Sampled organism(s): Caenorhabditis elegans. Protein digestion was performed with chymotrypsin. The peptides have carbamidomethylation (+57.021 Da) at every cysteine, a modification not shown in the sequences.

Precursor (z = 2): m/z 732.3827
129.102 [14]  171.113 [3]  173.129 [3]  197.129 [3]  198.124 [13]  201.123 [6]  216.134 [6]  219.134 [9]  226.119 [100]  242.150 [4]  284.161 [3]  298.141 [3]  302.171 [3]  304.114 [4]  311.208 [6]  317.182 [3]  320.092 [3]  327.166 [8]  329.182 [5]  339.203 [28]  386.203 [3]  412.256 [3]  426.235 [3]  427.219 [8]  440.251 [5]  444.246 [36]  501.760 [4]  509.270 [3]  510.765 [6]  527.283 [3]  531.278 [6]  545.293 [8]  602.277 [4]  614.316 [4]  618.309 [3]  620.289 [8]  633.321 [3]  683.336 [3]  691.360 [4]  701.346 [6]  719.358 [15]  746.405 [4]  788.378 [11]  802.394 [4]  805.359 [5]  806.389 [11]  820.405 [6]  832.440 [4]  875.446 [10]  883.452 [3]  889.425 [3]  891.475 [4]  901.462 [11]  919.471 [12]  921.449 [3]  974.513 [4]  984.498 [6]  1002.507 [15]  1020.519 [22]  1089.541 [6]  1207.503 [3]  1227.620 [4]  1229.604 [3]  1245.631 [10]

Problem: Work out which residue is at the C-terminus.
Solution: Serine, symbol S.

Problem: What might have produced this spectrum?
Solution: TSKSSEVSITPQIS
Assignment confidence: very high, 99%

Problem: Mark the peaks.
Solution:
y(2): 219.13
y(4): 444.25
y(5): 545.29
b(3): 317.18
b(6): 620.29
b(7): 719.36
b(8): 806.39
b(9): 919.47
b(10): 1020.52
b(10)^2: 510.77
b(12): 1245.63
y(2)-18: 201.12
y(3)-18: 329.18
y(4)-18: 426.24
y(4)-17: 427.22
y(5)-18: 527.28
b(4)-18: 386.20
b(6)-18: 602.28
b(7)-18: 701.35
b(8)-18: 788.38
b(9)-18: 901.46
b(10)-18: 1002.51
b(10)-18^2: 501.76
b(12)-18: 1227.62
b(12)-18^2: 614.32
a(7): 691.36
a(9): 891.48
PQ-28 internal: 198.12
SK internal: 216.13
PQ internal: 226.12
QI internal: 242.15
SIT-18 internal: 284.16
SIT internal: 302.17
SSE internal: 304.11
TPQ internal: 327.17
PQI internal: 339.20
ITPQ internal: 440.25

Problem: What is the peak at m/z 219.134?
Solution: m/z 219.134 is identified as y(2), representing the last 2 residues (IS), charge 1+.

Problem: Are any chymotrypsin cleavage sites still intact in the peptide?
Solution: Missed cleavages: none.